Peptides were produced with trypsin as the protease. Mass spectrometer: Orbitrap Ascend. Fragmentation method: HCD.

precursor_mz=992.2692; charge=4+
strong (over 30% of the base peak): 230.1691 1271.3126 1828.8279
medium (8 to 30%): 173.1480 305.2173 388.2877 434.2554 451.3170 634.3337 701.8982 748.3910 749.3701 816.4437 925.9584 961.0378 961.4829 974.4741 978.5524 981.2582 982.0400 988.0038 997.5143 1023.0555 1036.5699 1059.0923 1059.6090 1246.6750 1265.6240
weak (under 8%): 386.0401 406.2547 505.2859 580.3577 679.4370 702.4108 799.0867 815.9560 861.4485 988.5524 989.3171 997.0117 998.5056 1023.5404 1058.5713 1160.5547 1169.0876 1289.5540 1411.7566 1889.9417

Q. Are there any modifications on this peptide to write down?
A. Reportable modification: yes; a TMTpro tag on the N-terminus, a TMTpro tag on K10 and a TMTpro tag on K27.

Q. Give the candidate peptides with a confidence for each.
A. [TMTpro]-EAENPEGEEK[TMTpro]EAATLEVERPLPMEVEK[TMTpro]
Confidence: 0.99
Alternative assignments: n/a

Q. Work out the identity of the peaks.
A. {"b4": 748.39, "precursor-NH3++++": 988.00, "y1": 451.32, "b6": 974.47, "b1": 434.26, "y14-H2O++": 978.55, "y15++": 1023.06, "b3": 634.33, "b12++": 961.48, "b11++": 925.96, "y6": 1036.57, "y9++": 701.90, "b13++ iso1": 997.51, "y16++": 1058.57, "b8": 1160.55, "y3": 679.44, "y2": 580.36, "y11++": 815.96, "b2": 505.29, "b13++": 997.01, "b10++": 861.45, "a1": 406.25}